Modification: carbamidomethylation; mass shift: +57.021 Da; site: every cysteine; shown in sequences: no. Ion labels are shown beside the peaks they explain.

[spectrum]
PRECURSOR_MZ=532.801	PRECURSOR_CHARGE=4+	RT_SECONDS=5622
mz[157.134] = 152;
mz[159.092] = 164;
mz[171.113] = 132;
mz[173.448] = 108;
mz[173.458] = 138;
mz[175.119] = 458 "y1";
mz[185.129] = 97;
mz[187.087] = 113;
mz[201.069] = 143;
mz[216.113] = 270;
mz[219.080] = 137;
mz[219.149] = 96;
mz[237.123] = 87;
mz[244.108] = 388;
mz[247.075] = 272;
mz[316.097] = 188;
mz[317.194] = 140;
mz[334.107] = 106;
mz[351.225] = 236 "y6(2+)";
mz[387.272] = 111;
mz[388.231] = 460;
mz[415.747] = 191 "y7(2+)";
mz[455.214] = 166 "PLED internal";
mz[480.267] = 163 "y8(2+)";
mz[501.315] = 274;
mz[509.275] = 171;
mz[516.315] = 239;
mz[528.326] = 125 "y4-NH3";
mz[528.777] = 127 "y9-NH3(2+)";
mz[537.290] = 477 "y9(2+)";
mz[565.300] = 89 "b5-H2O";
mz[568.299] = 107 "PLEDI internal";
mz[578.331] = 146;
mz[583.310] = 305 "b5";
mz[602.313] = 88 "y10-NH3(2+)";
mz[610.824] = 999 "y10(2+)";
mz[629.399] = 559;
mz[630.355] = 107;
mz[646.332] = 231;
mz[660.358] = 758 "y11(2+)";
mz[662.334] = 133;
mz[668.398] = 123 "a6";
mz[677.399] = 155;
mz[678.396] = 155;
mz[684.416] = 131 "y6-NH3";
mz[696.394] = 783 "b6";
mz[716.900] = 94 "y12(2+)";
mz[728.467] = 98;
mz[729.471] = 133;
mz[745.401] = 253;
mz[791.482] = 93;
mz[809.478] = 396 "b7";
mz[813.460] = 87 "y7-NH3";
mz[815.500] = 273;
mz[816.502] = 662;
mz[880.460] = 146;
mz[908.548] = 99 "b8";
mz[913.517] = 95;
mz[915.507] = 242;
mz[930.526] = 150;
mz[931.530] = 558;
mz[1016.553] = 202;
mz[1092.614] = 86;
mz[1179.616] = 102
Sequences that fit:
1. KPLEDIIVFNEEGVTIRR | 99%
Share of listed intensity explained: 41%; From protein: OmpA family protein (ompF, D5RC11); Organism: Fusobacterium nucleatum; Measured neutral mass: 2127.175 Da

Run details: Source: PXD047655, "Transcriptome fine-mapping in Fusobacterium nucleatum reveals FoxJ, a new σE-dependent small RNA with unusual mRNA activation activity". Biological source: Fusobacterium nucleatum subsp. nucleatum ATCC 23726. Sample details: strain: ATCC 23726; material: cells; genome: NZ_CP028109.1. Protein cleavage by trypsin. Spectra from Orbitrap Fusion, fragmentation method HCD.